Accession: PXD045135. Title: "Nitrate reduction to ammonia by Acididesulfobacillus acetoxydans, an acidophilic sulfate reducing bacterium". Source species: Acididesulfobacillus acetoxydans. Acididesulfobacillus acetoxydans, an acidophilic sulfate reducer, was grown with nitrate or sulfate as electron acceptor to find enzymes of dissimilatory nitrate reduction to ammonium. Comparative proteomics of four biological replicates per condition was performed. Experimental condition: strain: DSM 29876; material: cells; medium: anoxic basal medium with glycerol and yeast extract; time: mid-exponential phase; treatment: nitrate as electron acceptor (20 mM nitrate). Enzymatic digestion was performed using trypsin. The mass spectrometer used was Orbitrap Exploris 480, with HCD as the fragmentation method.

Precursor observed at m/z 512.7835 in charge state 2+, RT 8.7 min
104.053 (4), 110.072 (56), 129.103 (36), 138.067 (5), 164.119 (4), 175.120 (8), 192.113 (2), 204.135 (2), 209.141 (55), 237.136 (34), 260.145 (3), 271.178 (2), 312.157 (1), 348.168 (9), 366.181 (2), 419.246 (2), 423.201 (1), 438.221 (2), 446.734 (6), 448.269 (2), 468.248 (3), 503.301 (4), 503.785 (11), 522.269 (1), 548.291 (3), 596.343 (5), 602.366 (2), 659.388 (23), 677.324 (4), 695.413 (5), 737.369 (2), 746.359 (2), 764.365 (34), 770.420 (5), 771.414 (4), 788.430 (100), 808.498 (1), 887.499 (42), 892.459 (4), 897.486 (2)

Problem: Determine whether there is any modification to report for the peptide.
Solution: Negative.

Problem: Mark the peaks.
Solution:
- y_1 +R, 175.120
- y_4 +TNL, 503.301
- y_5 +V, 602.366
- y_6 +G, 659.388
- y_7 +E, 788.430
- y_8 +V, 887.499
- b_2 +HV, 237.136
- b_3 +E, 366.181
- b_4 +G, 423.201
- b_5 +V, 522.269
- b_7 +TN, 737.369
- y_2-NH3, 271.178
- y_7-H2O, 770.420
- b_3-H2O, 348.168
- a_2, 209.141
- imm. H, 110.072

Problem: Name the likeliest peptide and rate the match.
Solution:
1. HVEGVTNLR, probability 99%